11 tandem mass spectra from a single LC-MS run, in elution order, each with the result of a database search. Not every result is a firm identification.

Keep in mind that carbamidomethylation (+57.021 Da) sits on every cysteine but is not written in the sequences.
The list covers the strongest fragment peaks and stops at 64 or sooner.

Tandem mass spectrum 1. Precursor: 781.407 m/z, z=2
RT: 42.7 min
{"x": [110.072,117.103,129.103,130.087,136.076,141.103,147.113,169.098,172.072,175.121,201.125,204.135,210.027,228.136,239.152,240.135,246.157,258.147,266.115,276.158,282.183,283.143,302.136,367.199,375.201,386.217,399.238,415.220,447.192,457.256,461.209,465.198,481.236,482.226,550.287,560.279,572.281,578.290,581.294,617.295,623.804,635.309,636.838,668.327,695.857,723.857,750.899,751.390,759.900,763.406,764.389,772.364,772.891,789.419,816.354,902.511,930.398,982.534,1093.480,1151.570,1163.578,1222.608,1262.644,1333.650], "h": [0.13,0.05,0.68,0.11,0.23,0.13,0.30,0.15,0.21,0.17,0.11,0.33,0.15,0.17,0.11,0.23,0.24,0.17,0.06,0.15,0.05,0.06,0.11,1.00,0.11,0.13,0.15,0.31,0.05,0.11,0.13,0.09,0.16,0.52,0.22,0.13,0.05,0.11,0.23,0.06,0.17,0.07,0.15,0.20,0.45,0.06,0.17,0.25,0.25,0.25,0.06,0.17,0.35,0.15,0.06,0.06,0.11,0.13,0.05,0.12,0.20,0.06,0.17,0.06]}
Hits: {"(carb)-QKVEQMKEIEEK": 0.40}
Explained peaks:
y1: 147.113
y2: 276.158
y9: 1163.578
y10: 1262.644
y11++: 695.857
b1: 172.072
b3: 399.238
y1-H2O: 129.103
y1-NH3: 130.087
y2-H2O: 258.147
b2-NH3: 283.143
b10-NH3++: 635.309
prec-NH3++: 772.891

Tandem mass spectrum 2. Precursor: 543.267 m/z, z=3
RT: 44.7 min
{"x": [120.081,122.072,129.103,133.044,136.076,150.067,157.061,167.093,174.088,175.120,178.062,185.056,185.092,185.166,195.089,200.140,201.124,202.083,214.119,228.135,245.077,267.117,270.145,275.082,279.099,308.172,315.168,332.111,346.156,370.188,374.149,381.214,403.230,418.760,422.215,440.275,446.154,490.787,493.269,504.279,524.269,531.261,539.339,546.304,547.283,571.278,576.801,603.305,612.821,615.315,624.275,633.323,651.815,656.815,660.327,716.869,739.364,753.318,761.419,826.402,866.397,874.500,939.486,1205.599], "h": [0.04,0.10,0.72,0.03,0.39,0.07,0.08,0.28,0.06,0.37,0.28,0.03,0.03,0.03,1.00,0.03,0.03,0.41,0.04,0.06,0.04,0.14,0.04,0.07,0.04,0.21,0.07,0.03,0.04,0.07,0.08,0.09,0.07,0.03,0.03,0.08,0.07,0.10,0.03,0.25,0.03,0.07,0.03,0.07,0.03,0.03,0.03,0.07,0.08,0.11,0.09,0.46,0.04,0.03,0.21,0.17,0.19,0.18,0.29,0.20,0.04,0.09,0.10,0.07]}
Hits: {"SNICGGVISPAHCVR as its M+1 isotope": 0.90}
Modifications: only the fixed ones; Elemental formula: C66H111N23O21S2; Bond coverage: 8 of 14; Protein: Protein Class8-like (P0DQR8); Position in protein: 44-58; Protein's organism: Nematostella vectensis
Explained peaks:
y1: 175.120
y4: 571.278
y6: 739.364
y6++: 370.188
y7: 826.402
y8: 939.486
y11++: 576.801
y12++: 656.815
b2: 202.083
b3: 315.168
b2-NH3: 185.056
a2: 174.088
immonium C(cam): 133.044

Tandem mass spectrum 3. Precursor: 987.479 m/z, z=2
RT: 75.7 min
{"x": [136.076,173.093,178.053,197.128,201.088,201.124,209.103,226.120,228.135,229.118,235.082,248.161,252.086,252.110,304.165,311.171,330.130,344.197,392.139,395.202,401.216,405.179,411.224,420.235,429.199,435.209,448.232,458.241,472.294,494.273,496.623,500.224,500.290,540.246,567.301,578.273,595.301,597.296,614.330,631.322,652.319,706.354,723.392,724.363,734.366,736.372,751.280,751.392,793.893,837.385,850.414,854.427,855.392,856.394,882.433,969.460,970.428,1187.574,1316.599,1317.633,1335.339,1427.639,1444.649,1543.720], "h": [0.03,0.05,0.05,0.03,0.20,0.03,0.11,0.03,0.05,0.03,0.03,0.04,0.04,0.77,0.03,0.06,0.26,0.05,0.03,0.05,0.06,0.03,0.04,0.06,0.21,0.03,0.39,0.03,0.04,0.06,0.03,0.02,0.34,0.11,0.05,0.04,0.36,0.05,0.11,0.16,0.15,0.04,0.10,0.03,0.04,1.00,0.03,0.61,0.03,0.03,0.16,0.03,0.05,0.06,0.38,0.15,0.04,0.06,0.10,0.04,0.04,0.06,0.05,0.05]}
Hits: {"AEEVVQEGSNQYNLYTK as its M+2 isotope": 0.99}
Modifications: none; Elemental formula: C85H130N22O32; Bond coverage: 7 of 16; Protein: Nocturnin (NEMVEDRAFT_v1g245997, A7SLA8); Position in protein: 202-218; Protein's organism: Nematostella vectensis
Explained peaks:
y2: 248.161
y3: 411.224
y10: 1187.574
y11: 1316.599
b2: 201.088
b3: 330.130
b4: 429.199
y12-NH3: 1427.639
a2: 173.093
immonium Y: 136.076

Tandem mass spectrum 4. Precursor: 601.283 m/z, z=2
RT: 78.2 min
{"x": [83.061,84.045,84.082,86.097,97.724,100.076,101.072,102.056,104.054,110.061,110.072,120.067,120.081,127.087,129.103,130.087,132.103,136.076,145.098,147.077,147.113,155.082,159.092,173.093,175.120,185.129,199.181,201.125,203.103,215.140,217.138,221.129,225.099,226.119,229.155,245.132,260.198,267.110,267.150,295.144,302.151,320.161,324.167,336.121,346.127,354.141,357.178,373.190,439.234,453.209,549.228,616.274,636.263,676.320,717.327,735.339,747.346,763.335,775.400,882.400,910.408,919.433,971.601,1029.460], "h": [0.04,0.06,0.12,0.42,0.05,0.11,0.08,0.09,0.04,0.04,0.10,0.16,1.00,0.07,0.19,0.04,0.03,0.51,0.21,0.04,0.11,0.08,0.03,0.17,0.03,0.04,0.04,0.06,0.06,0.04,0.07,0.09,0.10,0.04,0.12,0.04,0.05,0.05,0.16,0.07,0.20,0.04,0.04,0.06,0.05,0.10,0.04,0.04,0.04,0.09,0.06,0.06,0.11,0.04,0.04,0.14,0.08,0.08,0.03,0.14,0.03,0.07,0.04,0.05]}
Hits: {"ATFFVSHEYT": 0.99}
Modifications: none; Elemental formula: C57H76N12O17; Bond coverage: 7 of 9; Peptide ends: one end was not made by the enzyme
Explained peaks:
y1: 120.067
y4: 549.228
y5: 636.263
y6: 735.339
y7: 882.400
y8: 1029.460
b2: 173.093
b3: 320.161
b8: 919.433
y1-H2O: 102.056
y6-H2O: 717.327
b2-H2O: 155.082
b3-H2O: 302.151
a2: 145.098
internal-SH: 225.099
internal-HE: 267.110
internal-FF-CO: 267.150
internal-FF: 295.144
internal-VSH: 324.167
internal-SHE: 354.141
internal-VSHE: 453.209
immonium E-H2O: 84.045
immonium H: 110.072
immonium F: 120.081
immonium Y: 136.076

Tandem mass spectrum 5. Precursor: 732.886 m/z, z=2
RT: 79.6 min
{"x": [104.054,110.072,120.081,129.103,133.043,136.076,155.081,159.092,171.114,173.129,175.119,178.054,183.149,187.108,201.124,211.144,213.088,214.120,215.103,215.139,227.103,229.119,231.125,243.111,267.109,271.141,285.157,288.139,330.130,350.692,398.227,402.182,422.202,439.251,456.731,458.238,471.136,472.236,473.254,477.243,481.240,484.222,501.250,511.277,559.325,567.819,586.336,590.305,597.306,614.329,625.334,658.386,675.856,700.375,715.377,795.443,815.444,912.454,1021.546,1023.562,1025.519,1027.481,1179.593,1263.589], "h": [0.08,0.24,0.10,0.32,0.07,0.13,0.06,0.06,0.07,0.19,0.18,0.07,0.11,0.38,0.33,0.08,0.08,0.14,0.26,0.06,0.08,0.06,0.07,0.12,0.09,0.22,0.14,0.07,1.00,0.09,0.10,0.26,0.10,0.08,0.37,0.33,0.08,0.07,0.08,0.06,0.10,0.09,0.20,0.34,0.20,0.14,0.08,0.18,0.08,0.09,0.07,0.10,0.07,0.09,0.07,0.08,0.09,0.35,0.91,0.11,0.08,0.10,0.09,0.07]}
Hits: {"DVDIPEHVALAER as its M+1 isotope": 0.99}
Modifications: none; Elemental formula: C63H102N18O22; Bond coverage: 7 of 12; Protein: Signal transducer and activator of transcription (NEMVEDRAFT_v1g241935, A7S084); Position in protein: 52-64; Protein's organism: Nematostella vectensis
Explained peaks:
y1: 175.119
y5: 559.325
y6: 658.386
y7: 795.443
y7++: 398.227
y9: 1021.546
y9++: 511.277
y10++: 567.819
y11++: 625.334
b2: 215.103
b3: 330.130
a2: 187.108
internal-IPEH: 477.243
immonium H: 110.072

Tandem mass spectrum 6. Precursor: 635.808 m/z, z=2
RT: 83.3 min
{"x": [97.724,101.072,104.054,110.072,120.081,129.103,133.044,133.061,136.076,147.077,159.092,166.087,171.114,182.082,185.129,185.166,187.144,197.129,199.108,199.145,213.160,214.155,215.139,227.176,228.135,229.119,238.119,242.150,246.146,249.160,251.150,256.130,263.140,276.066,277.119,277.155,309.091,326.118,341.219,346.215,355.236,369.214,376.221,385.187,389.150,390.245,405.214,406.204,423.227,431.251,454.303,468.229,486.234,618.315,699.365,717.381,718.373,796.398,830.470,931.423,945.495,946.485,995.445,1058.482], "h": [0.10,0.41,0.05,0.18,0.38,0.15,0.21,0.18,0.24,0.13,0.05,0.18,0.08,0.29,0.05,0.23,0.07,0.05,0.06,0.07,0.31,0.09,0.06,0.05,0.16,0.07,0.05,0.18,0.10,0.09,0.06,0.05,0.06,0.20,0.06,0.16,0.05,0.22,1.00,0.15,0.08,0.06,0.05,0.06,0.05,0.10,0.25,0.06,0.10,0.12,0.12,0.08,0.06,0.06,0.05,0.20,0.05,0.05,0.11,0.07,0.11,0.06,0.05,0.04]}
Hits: {"KVSSESVIDCF": 0.90}
Modifications: only the fixed ones; Elemental formula: C54H87N13O20S; Bond coverage: 5 of 10; Protein: EF-hand domain-containing protein (NEMVEDRAFT_v1g106088, A7S688); Position in protein: 79-89; Protein's organism: Nematostella vectensis; Peptide ends: one end was not made by the enzyme
Explained peaks:
y1: 166.087
y2: 326.118
b6: 618.315
b7: 717.381
b8: 830.470
b9: 945.495
b7-H2O: 699.365
immonium F: 120.081
immonium C(cam): 133.044

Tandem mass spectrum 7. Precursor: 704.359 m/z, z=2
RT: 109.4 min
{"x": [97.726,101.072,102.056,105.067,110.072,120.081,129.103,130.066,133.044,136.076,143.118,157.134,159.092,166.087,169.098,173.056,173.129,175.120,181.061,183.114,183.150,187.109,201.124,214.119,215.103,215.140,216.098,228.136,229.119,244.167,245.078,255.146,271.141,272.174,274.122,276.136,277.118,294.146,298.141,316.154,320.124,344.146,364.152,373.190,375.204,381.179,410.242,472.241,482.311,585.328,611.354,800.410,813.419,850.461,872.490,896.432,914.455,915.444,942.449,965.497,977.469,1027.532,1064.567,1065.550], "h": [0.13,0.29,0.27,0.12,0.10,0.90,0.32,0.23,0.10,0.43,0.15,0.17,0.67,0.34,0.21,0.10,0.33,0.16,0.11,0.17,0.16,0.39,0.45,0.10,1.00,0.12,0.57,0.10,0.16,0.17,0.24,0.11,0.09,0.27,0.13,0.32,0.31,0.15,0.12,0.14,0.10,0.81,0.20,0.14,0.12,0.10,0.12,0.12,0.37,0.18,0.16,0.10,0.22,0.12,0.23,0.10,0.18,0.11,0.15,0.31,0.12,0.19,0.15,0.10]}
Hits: {"VDEVDDKLLSQF": 0.99}
Modifications: none; Elemental formula: C62H98N14O23; Bond coverage: 7 of 11; Protein: E1 ubiquitin-activating enzyme (NEMVEDRAFT_v1g129964, A7SSG6); Position in protein: 326-337; Protein's organism: Nematostella vectensis; Peptide ends: one end was not made by the enzyme
Explained peaks:
y1: 166.087
y2: 294.146
y3: 381.179
y8: 965.497
y9: 1064.567
b2: 215.103
b3: 344.146
b8: 914.455
b9: 1027.532
y2-H2O: 276.136
y2-NH3: 277.118
y3-NH3: 364.152
b8-H2O: 896.432
a2: 187.109
a3: 316.154
internal-DDKL: 472.241
immonium Q: 101.072
immonium E: 102.056
immonium F: 120.081

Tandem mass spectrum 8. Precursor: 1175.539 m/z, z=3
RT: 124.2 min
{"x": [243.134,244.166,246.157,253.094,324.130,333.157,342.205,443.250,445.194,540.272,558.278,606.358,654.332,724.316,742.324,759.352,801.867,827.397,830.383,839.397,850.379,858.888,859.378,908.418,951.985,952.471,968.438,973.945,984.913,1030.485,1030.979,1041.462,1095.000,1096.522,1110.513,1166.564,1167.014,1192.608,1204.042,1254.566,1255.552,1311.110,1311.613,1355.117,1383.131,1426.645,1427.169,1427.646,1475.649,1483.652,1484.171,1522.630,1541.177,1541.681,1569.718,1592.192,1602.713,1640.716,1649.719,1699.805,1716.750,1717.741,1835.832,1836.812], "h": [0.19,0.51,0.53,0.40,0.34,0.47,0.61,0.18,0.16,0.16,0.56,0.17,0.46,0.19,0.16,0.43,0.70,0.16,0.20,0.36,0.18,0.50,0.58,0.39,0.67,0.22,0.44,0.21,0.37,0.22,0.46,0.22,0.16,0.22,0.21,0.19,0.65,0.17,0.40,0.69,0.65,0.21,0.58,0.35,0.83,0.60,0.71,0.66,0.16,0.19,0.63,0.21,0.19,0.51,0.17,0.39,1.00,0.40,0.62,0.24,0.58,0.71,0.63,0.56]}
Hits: {"LLDTDN(deam)SGSLTSMELMVNPYMDKEYTAEEAR": 0.90, "LLDTDNSGSLTSMELMVNPYMDKEYTAEEAR as its M+1 isotope": 0.10}
A deamidated peptide is hard to tell from a heavier isotope of the unmodified one.
Modifications: deamidation on N6; Elemental formula: C148H234N36O57S3; Bond coverage: 20 of 30; Protein: Glucosidase 2 subunit beta (NEMVEDRAFT_v1g245724, A7SJQ2); Position in protein: 229-259; Protein's organism: Nematostella vectensis
Explained peaks, assuming the first:
y2: 246.157
y7: 839.397
y8: 968.438
y9: 1096.522
y13: 1602.713
y13++: 801.867
y14: 1716.750
y14++: 858.888
y15++: 908.418
y16++: 973.945
y17++: 1030.485
y18++: 1095.000
y20++: 1204.042
y21++: 1254.566
y22++: 1311.110
y24++: 1383.131
y25++: 1426.645
y26++: 1484.171
y27++: 1541.681
y28++: 1592.192
y29++: 1649.719
b3: 342.205
b4: 443.250
b5: 558.278
b26++: 1475.649
y14-NH3++: 850.379
y29-H2O++: 1640.716
b5-H2O: 540.272
b7-H2O: 742.324
internal-EL: 243.134
internal-LDTD: 445.194
y17++ isotope: 1030.979
y22++ isotope: 1311.613
y14 isotope: 1717.741

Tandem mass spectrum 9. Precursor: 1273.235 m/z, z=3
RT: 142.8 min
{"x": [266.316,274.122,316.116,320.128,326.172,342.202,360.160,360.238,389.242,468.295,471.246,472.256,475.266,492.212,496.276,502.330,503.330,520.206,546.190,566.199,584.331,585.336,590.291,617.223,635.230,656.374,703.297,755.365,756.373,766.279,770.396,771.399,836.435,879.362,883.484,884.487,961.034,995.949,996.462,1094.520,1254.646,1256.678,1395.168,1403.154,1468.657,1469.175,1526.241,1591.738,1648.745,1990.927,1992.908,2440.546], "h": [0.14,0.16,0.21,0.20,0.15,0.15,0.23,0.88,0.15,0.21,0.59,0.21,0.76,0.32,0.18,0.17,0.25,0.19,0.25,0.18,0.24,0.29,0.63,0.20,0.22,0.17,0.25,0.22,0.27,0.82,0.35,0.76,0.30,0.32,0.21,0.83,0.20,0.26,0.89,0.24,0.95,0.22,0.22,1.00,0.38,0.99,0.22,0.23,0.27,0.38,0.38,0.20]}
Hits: {"AEDGFDMIMPLEGVSMTPEQGDEQIEEFVDDKGR as its M+3 isotope": 0.65, "AEDGFDMIMPLEGVSMTPEQGDEQ(deam)IEEFVDDKGR as its M+2 isotope": 0.10, "AEDGFDMIMPLEGVSMTPEQ(deam)GDEQIEEFVDDKGR as its M+2 isotope": 0.10}
A deamidated peptide is hard to tell from a heavier isotope of the unmodified one.
Protein: Uncharacterized protein (NEMVEDRAFT_v1g211304, A7SF37); Position in protein: 2396-2429; Protein's organism: Nematostella vectensis
Explained peaks, assuming the first:
y3: 360.238
y4: 475.266
y5: 590.291
y7: 836.435
y9: 1094.520
y17: 1990.927
y17++: 995.949
y25++: 1403.154
y26++: 1468.657
b3: 316.116
b5: 520.206
b6: 635.230
b7: 766.279
b8: 879.362
b6-H2O: 617.223
a5: 492.212
internal-DGF: 320.128
internal-DMI: 360.160
internal-PLEGV: 496.276

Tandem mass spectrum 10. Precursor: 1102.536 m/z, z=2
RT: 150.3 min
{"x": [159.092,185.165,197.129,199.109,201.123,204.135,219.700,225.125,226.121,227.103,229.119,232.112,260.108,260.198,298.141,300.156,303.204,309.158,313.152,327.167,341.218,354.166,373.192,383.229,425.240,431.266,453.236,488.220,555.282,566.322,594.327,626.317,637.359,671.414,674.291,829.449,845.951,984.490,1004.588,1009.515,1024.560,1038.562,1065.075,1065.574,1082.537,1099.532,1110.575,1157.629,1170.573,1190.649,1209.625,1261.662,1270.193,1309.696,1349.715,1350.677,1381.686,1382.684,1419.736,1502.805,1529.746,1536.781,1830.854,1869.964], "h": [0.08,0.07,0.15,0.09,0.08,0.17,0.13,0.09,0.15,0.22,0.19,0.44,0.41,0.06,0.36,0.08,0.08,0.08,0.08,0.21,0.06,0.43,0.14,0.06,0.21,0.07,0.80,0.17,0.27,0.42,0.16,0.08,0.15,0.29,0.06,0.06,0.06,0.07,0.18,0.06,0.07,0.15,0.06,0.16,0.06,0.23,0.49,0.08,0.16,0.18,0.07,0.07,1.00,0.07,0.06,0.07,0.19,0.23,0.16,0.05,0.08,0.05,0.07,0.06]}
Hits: {"CVLDWFGDWSTGALYQVGK as its M+2 isotope": 0.99}
Modifications: only the fixed ones; Elemental formula: C102H144N24O29S; Bond coverage: 10 of 18; Protein: Dynein heavy chain, cytoplasmic (NEMVEDRAFT_v1g241316, A7RXA1); Position in protein: 3089-3107; Protein's organism: Nematostella vectensis
Explained peaks:
y2: 204.135
y3: 303.204
y4: 431.266
y5: 594.327
y11: 1209.625
y13: 1381.686
b2: 260.108
b3: 373.192
b4: 488.220
b5: 674.291
a2: 232.112
immonium W: 159.092
y13 isotope: 1382.684

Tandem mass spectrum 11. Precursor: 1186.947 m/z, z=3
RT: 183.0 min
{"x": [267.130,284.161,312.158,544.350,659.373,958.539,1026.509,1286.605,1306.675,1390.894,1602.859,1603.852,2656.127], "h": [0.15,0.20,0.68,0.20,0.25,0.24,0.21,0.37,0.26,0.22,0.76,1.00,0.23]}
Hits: {"LDLGCNELEELPDVVGSLPSLAEFWLDGNLLK as its M+3 isotope": 0.60}
Explained peaks:
y5: 544.350
y6: 659.373
y8: 958.539
y14: 1602.859
b11: 1286.605
internal-PDV: 312.158
y14 isotope: 1603.852

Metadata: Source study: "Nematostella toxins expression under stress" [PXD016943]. Origin (species): Nematostella vectensis. enzyme=trypsin. Instrument and fragmentation method: Q Exactive, HCD.